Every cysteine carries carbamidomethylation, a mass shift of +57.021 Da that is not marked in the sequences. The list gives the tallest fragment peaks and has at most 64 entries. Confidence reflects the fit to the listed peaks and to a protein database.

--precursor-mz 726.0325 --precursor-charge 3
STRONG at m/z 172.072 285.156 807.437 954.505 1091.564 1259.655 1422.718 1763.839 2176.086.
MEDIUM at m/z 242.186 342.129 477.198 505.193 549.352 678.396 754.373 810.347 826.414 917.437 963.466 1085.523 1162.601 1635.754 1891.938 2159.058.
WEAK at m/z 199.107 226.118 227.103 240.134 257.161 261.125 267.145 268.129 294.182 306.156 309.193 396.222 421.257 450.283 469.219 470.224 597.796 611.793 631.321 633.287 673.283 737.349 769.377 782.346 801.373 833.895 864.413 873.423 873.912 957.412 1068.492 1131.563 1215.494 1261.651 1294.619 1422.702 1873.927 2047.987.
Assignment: NGLKPEDYPAHFEEVRFK (near certain, 99%)
Elemental formula: C100H146N26O29
Precursor mass error: +0.4 ppm
Intensity explained: 87%
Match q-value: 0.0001
Source protein: Large ribosomal subunit protein uL18 (rpl18p, A0A060HR24)
Measured neutral mass: 2175.076 Da
Stretches of unproven order: N1-G2, F17-K18
Fragment annotation: b2 at 172.072, int(PE-CO) at 199.107, int(PE) at 227.103, int(LK) at 242.186, a3 at 257.161, int(YP) at 261.125, b3-H2O at 267.145, b3-NH3 at 268.129, b3 at 285.156, y2 at 294.182, int(PAH) at 306.156, int(PED) at 342.129, b4-NH3 at 396.222, y3 at 450.283, int(YPAH) at 469.219, int(KPED) at 470.224, int(PEDY) at 505.193, y4 at 549.352, b11++ at 611.793, y15+++ at 631.321, int(PEDYPA) at 673.283, y5 at 678.396, b7-NH3 at 737.349, b7 at 754.373, y12++ at 769.377, y6 at 807.437, y13++ at 833.895, y14-H2O++ at 873.423, y14-NH3++ at 873.912, b8 at 917.437, y7 at 954.505, b10-NH3 at 1068.492, b10 at 1085.523, y8 at 1091.564, y9 at 1162.601, y10 at 1259.655, y11 at 1422.718, y14 at 1763.839, y15-H2O at 1873.927, y15 at 1891.938, prec at 2176.086

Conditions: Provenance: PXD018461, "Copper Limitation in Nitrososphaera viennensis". The sample is from Nitrososphaera viennensis EN76. Sample details: strain: EN76; material: cells; treatment: copper limitation (TETA chelator); time: 13 days; extract: TRIzol protein extract. enzyme=trypsin. Recorded on Q Exactive Plus. Processing: isotope clusters collapsed and converted to charge 1; other peaks left as measured.